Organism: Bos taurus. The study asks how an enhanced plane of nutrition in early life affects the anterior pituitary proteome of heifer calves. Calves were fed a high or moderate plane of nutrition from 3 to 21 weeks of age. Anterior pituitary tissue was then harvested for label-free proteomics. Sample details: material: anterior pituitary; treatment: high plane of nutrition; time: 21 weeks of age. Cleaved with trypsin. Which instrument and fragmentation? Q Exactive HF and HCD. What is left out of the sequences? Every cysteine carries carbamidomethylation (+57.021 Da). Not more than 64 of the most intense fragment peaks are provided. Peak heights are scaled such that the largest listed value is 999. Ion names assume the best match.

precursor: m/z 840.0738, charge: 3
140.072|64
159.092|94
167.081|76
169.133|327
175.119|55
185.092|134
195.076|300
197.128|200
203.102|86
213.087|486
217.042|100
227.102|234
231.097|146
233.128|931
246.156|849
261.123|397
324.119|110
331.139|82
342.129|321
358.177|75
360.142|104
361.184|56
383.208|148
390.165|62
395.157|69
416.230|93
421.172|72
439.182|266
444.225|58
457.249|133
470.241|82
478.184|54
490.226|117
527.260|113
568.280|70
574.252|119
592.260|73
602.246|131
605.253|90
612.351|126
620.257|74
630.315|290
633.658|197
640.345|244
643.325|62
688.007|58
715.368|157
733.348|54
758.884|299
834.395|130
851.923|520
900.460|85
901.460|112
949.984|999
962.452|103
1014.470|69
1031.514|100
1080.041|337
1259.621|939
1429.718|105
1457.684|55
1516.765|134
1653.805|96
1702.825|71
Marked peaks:
y1 +R: 175.119
y2 +A: 246.156
y3 +D: 361.184
y4 +E: 490.226
y5 +D: 605.253
y6 +K: 733.348
y7 +T: 834.395
y8 +Q: 962.452
y11 +PSL: 1259.621
y11^2+: 630.315
y13 +GL: 1429.718
y13^2+: 715.368
y14 +S: 1516.765
y14^2+: 758.884
y15 +W: 1702.825
y15^2+: 851.923
y16^2+ +V: 901.460
y17^2+ +P: 949.984
y18^2+ +Y: 1031.514
y19^2+ +P: 1080.041
b2 +ET: 231.097
b3 +E: 360.142
b5 +PY: 620.257
b2-H2O: 213.087
b3-H2O: 342.129
b4-H2O: 439.182
b5-H2O: 602.246
a2: 203.102
a5: 592.260
PS-H2O internal: 167.081
PV-CO internal: 169.133
PS internal: 185.092
PV internal: 197.128
EP internal: 227.102
PY-CO internal: 233.128
PY internal: 261.123
WSG internal: 331.139
PYP internal: 358.177
PVW internal: 383.208
EPY internal: 390.165
WSGL internal: 444.225
PVWS internal: 470.241
PVWSG internal: 527.260
PVWSGL internal: 640.345
PYPVW internal: 643.325
immonium W: 159.092
Call: ETEPYPVWSGLPSLQTKDEDAR (confidence 99%)
Mods: none | Calculated monoisotopic mass: 2517.2023 Da | Error: -1.1 ppm | Intensity explained: 85% | Cleavages seen: 17 of 21 | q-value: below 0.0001 | Order not shown by the fragments: E1-T2, G10-L11, P12-L14